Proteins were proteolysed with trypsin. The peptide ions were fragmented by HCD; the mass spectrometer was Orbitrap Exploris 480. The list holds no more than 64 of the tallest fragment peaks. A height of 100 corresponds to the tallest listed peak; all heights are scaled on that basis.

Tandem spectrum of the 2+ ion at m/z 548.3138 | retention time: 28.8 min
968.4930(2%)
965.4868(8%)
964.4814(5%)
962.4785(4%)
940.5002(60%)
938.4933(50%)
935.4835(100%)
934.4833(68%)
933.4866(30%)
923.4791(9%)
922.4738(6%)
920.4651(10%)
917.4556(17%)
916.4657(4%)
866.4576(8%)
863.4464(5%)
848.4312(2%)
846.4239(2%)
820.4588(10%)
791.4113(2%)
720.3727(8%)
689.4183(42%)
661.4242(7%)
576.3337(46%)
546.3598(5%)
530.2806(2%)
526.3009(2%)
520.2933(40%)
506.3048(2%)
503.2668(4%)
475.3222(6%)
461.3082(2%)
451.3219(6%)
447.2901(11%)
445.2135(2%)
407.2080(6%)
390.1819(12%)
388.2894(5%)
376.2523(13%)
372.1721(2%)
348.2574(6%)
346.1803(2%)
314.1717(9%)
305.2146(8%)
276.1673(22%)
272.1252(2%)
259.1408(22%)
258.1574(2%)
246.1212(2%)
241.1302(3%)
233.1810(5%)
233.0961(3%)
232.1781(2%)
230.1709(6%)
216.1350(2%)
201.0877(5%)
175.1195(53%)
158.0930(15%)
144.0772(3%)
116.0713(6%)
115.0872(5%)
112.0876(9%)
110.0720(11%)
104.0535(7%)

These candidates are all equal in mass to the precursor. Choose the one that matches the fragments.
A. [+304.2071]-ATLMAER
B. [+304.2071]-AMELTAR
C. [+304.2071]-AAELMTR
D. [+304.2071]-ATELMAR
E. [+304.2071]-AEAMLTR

Pick C, [+304.2071]-AAELMTR.

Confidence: very high
Peak annotations: y1 at 175.1195; b3 at 576.3337; b4 at 689.4183; y4 at 520.2933; y2 at 276.1673; y2-NH3 at 259.1408; y1-NH3 at 158.0930; b1 at 376.2523; y3-NH3 at 390.1819; b2 at 447.2901; b5 at 820.4588; imm(R-NH3) at 112.0876; int(AEL) at 314.1717; y6 at 720.3727; whole tag at 305.2146; imm(M) at 104.0535; a4 at 661.4242; a1 at 348.2574; y3 at 407.2080; y4-NH3 at 503.2668; y2-H2O at 258.1574; int(LMT) at 346.1803; int(AELM) at 445.2135